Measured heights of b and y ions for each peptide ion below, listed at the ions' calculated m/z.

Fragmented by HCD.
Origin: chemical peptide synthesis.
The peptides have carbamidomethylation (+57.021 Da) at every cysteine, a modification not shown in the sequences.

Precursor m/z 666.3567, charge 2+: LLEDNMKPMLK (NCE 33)
147.113;49 y1
227.175;57 b2
260.197;28 y2
356.218;6 b3
391.237;7 y3
431.238;6 y7^2+
471.245;7 b4
488.290;100 y4
488.751;13 y8^2+
553.273;36 y9^2+
585.288;8 b5
609.815;36 y10^2+
616.385;22 y5
716.328;5 b6
747.426;14 y6
844.423;5 b7
861.469;20 y7
976.495;48 y8
1072.517;8 b9
1105.538;76 y9
1185.601;3 b10
1218.622;9 y10

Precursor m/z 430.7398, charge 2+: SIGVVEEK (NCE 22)
201.123;28 b2
258.145;8 b3
276.155;4 y2
357.213;3 b4
387.224;3 y7^2+
405.198;3 y3
504.266;13 y4
603.335;4 y5
660.356;100 y6

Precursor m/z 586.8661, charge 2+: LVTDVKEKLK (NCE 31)
147.113;31 y1
213.160;49 b2
260.197;10 y2
314.207;7 b3
372.753;12 y6^2+
388.292;7 y3
429.234;11 b4
430.266;4 y7^2+
480.790;100 y8^2+
513.813;5 b9^2+
517.334;11 y4
528.303;5 b5
530.324;39 y9^2+
645.429;17 y5
744.498;25 y6
785.440;5 b7
859.525;18 y7
913.535;8 b8
960.572;92 y8
1026.619;18 b9
1059.641;4 y9

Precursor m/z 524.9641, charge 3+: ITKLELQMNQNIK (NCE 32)
147.113;44 y1
215.139;27 b2
260.197;19 y2
343.234;16 b3
374.240;20 y3
456.318;16 b4
502.298;23 y4
585.361;43 b5
616.341;88 y5
679.877;26 y11^2+
698.445;20 b6
730.401;55 y12^2+
747.382;100 y6
826.503;7 b7
875.440;21 y7
988.524;19 y8
1117.567;20 y9
1230.651;21 y10

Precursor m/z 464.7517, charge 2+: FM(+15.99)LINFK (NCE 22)
147.113;12 y1
294.181;13 y2
295.111;45 b2
391.217;7 y6^2+
408.195;12 b3
408.224;14 y3
521.308;20 y4
634.392;100 y5
781.428;24 y6

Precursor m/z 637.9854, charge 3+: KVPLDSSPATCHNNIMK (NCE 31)
147.113;8 y1
228.171;15 b2
278.153;9 y2
378.695;2 y6^2+
391.237;1 y3
458.710;2 y7^2+
505.280;2 y4
509.234;2 y8^2+
593.279;18 y10^2+
619.323;5 y5
636.795;6 y11^2+
680.311;11 y12^2+
727.398;3 b7
737.824;36 y13^2+
756.382;8 y6
761.359;5 b14^2+
794.366;15 y14^2+
817.901;3 b15^2+
842.893;100 y15^2+
883.422;1 b16^2+
892.427;5 y16^2+
916.413;6 y7
1017.460;6 y8
1088.498;4 y9
1185.550;23 y10
1272.582;3 y11
1359.614;3 y12
1474.641;3 y13

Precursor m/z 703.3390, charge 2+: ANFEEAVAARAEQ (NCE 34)
147.076;26 y1
186.087;76 b2
276.119;2 y2
333.156;24 b3
347.156;2 y3
462.198;8 b4
503.257;18 y4
574.294;37 y5
591.241;6 b5
645.331;100 y6
662.278;5 b6
744.400;70 y7
761.346;2 b7
815.437;77 y8
944.480;72 y9
1059.522;5 b10
1073.522;43 y10
1130.559;2 b11
1220.591;15 y11
1259.601;5 b12